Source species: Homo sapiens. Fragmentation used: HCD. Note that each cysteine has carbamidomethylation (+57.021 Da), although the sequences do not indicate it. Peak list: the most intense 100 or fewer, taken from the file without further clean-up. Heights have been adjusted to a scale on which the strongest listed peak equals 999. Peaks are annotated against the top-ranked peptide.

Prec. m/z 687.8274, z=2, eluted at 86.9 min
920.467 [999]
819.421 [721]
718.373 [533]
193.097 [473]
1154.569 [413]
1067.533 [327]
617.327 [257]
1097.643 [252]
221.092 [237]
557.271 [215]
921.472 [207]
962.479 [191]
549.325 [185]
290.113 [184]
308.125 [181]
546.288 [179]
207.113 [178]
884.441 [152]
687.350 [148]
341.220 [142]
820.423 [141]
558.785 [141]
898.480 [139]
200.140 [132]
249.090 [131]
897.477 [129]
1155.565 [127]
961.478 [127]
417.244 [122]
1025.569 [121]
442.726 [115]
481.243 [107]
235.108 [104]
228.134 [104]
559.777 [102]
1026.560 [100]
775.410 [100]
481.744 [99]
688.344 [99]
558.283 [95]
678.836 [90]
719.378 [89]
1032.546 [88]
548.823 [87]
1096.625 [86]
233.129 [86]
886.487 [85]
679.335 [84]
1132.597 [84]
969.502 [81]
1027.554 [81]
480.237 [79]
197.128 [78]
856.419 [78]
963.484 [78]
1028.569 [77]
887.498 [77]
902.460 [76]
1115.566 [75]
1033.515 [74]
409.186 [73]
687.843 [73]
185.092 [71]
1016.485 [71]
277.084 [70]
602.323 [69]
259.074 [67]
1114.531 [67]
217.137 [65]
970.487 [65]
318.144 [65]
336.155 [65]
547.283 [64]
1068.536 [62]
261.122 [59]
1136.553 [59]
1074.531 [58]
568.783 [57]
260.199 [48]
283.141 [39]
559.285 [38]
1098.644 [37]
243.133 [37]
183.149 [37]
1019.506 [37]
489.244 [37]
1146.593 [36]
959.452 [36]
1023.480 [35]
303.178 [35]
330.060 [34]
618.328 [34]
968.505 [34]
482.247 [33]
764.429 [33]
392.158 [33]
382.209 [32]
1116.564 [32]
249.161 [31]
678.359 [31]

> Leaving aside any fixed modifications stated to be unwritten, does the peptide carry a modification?
Nope.

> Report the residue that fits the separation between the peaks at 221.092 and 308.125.
The interval measures 87.033 and matches serine (S), residue mass 87.032.

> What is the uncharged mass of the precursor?
A neutral mass of 1373.640 Da follows from (m/z − 1.00728) × 2.

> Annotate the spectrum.
a2 = 193.097; internal SF-CO = 207.113; b2 = 221.092; internal SF = 235.108; y2-H2O = 243.133; b3-H2O = 290.113; b3 = 308.125; internal SFT-H2O = 318.144; internal SFT = 336.155; y3 = 417.244; y4 = 546.288; y10-H2O²⁺ = 568.783; y5 = 617.327; y5 isotope = 618.328; y6 = 718.373; y6 isotope = 719.378; y7 = 819.421; y7 isotope = 820.423; y8-H2O = 902.460; y8 = 920.467; y8 isotope = 921.472; y9 = 1067.533; y9 isotope = 1068.536; y10-H2O = 1136.553; y10 = 1154.569; y10 isotope = 1155.565

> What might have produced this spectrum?
GYSFTTTAEREI (confidence 99%)

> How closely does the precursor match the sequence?
Theoretical m/z = 687.8304, thus error = -4.4 ppm.

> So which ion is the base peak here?
The signal at m/z 920.467 corresponds to y8, namely the last 8 residues (TTTAEREI), charge 1+.

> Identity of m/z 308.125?
m/z 308.125: b3, the first 3 residues (GYS), charge 1+.

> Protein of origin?
Actin, cytoplasmic 2 (ACTG1, P63261), residues 197 to 208; the same sequence is also encoded elsewhere (other genes: 1).